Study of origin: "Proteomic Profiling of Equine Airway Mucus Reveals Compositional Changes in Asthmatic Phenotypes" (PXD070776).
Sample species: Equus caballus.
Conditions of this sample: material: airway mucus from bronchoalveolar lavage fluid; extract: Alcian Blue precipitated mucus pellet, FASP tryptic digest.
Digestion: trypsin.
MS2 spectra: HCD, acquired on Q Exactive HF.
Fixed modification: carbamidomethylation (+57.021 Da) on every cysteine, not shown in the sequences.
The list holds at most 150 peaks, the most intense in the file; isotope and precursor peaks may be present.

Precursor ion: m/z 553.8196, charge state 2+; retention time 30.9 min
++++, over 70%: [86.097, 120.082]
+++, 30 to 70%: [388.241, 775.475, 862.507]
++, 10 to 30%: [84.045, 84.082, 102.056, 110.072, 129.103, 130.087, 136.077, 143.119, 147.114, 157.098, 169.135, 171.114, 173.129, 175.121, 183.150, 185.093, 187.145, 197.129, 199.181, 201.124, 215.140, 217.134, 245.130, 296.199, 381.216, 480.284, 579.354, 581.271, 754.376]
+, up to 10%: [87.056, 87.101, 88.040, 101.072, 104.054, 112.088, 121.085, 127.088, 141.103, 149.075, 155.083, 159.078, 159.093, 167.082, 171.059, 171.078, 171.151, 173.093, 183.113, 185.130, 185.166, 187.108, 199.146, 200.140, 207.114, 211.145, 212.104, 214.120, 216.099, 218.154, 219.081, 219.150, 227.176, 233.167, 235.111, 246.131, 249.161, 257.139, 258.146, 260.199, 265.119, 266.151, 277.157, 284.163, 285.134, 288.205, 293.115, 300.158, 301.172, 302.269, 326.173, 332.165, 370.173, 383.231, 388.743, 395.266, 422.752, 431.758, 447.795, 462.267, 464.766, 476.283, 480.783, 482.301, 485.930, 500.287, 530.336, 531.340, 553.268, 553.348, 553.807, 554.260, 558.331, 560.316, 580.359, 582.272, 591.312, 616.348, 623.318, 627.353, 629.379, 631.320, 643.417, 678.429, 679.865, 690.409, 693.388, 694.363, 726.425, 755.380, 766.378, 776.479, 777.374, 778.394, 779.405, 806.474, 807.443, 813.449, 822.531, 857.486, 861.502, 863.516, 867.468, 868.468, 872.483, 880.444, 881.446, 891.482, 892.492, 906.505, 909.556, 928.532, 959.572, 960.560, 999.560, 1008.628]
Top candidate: FPSPVVVYAK - 0.99
PTMs: none
Formula: C55H83N11O13
Mass error: +6.7 ppm
Matched intensity: 42%
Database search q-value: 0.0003
Precursor neutral mass: 1105.625 Da
Stretches of unproven order: none
Ions assigned: 120.082 (imm. F) | 775.475 (y7) | 388.241 (y7^2) | 862.507 (y8) | 136.077 (imm. Y) | 480.284 (y4) | 217.134 (a2) | 129.103 (y1-18) | 147.114 (y1) | 245.130 (b2) | 579.354 (y5) | 381.216 (y3) | 84.082 (imm. K-17) | 130.087 (y1-17) | 201.124 (y2-17) | 296.199 (internal-PVV) | 776.479 (y7 isotope) | 678.429 (y6) | 395.266 (internal-PVVV) | 218.154 (y2) | 332.165 (b3) | 388.743 (y7^2 isotope) | 383.231 (internal-SPVV) | 863.516 (y8 isotope) | 959.572 (y9) | 558.331 (internal-PVVVY) | 422.752 (y8-18^2) | 284.163 (internal-SPV) | 266.151 (internal-SPV-18) | 121.085 (imm. F isotope) | 431.758 (y8^2) | 580.359 (y5 isotope) | 246.131 (b2 isotope) | 726.425 (b7) | 627.353 (b6) | 200.140 (y2-18)